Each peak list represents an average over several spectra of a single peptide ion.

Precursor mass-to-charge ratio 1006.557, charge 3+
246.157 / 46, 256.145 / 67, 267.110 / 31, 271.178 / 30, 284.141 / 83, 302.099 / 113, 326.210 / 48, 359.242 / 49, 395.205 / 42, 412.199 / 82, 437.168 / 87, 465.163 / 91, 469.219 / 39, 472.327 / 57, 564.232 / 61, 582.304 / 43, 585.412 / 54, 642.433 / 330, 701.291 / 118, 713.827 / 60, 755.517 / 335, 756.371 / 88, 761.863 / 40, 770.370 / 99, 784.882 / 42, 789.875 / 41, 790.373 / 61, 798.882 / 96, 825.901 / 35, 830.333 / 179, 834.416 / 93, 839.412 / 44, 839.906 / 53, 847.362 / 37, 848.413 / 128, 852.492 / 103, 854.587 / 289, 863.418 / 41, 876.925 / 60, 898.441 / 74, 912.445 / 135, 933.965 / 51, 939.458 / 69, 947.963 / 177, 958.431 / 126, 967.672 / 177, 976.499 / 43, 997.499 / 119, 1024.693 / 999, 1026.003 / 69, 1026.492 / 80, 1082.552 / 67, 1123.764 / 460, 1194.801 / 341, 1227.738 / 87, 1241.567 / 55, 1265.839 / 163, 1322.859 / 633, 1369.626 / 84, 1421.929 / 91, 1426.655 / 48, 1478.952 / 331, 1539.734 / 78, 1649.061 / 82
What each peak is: 246.157 = y2 +AR, 359.242 = y3 +L, 472.327 = y4 +L, 585.412 = y5 +L, 642.433 = y6 +G, 755.517 = y7 +L, 854.587 = y8 +V, 967.672 = y9 +L, 1024.693 = y10 +G, 1123.764 = y11 +V, 1194.801 = y12 +A, 1265.839 = y13 +A, 1322.859 = y14 +G, 1421.929 = y15 +V, 1478.952 = y16 +G, 1649.061 = y18 +GI, 1227.738 = y24++, 302.099 = b3 +ADD, 465.163 = b4 +Y, 564.232 = b5 +V, 701.291 = b6 +H, 830.333 = b7 +E, 958.431 = b8 +K, 1241.567 = b10 +PW, 1369.626 = b11 +Q, 1426.655 = b12 +G, 713.827 = b12++, 1539.734 = b13 +I, 770.370 = b13++, 798.882 = b14++ +G, 848.413 = b15++ +V, 876.925 = b16++ +G, 912.445 = b17++ +A, 947.963 = b18++ +A, 997.499 = b19++ +V, 1026.003 = b20++ +G, 1082.552 = b21++ +L, 761.863 = b13-NH3++, 789.875 = b14-H2O++, 790.373 = b14-NH3++, 839.412 = b15-H2O++, 839.906 = b15-NH3++, 939.458 = b18-NH3++, 437.168 = a4, 256.145 = int(PW-CO), 267.110 = int(HE), 284.141 = int(PW), 395.205 = int(HEK), 412.199 = int(PWQ), 469.219 = int(PWQG), 582.304 = int(PWQGI), 1026.492 = b20++ M+1
Top hit: ADDYVHEKPWQGIGVGAAVGLVLGLLLAR
Match probability: 99%
PTMs: none; Formula: C139H221N37O38; Theoretical neutral mass: 3016.6498 Da; Cleavages seen: 24 of 28

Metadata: The sample was prepared from Escherichia coli. Fragmentation = HCD.